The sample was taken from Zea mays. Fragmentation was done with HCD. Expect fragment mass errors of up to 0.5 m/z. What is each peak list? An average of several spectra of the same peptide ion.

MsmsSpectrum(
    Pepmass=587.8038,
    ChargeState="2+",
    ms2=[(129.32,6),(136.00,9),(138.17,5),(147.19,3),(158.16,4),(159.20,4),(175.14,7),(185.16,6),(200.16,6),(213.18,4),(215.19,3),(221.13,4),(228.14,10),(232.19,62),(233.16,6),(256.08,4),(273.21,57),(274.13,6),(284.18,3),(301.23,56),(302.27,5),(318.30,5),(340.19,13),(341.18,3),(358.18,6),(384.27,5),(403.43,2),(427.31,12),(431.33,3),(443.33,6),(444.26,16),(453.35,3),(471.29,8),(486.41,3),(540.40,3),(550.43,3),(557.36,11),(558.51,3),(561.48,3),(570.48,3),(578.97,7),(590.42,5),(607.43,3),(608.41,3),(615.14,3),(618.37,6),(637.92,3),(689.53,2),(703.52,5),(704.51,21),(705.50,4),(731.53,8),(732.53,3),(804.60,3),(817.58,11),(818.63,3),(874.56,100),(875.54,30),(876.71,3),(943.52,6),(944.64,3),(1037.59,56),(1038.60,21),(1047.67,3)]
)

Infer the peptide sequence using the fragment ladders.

The precursor appears at m/z 587.8038 with charge 2+; its neutral mass is 1173.593 Da.

Start at 19.018 (water plus a proton) and follow the y series from the C-terminus:
y1 175.14: +156.12 = R
y2 232.19: +57.05 = G
y4 444.26: +212.07 = a gap that fits D + P, or L/I + V (order open)
y5 557.36: +113.10 = L/I
y6 704.51: +147.15 = F
y7 817.58: +113.07 = L/I
y8 874.56: +56.98 = G
y9 1037.59: +163.03 = Y
From the last y ion to the whole peptide (MH+): 137.01 = H

b ladder, read from the N-terminal end, beginning with a proton (1.007):
b2 301.23: +300.22 = a gap that fits H + Y, or N + W (order open)
b3 358.18: +56.95 = G
b4 471.29: +113.11 = L/I
b5 618.37: +147.08 = F
b6 731.53: +113.16 = L/I
b8 943.52: +211.99 = a gap that fits D + P, or L/I + V (order open)
The whole peptide (MH+ - H2O) lies 213.07 above the last b ion, matching a gap that fits G + R, or N + V (order open)

Combined: HYGLFL[211.99 Da]GR. These steps give only the mass of each gap. Each L may be isoleucine.

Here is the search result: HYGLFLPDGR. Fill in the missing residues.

211.99 Da is PD, whose residues add up to 212.080.
Calculated mass 1173.593 Da; observed 1173.593 Da.

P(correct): 99%
Ions assigned: y1 = 175.14, y2 = 232.19, y4 = 444.26, y5 = 557.36, y6 = 704.51, y7 = 817.58, y8 = 874.56, y9 = 1037.59, b2 = 301.23, b3 = 358.18, b4 = 471.29, b5 = 618.37, b6 = 731.53, b8 = 943.52, y1-NH3 = 158.16, y2-NH3 = 215.19, y4-NH3 = 427.31, y5-NH3 = 540.40, b3-H2O = 340.19, b4-H2O = 453.35, a2 = 273.21, a4 = 443.33, imm(Y) = 136.00, y5 13C = 558.51, y6 13C = 705.50, b6 13C = 732.53, y7 13C = 818.63, y8 13C = 875.54, b8 13C = 944.64, y9 13C = 1038.60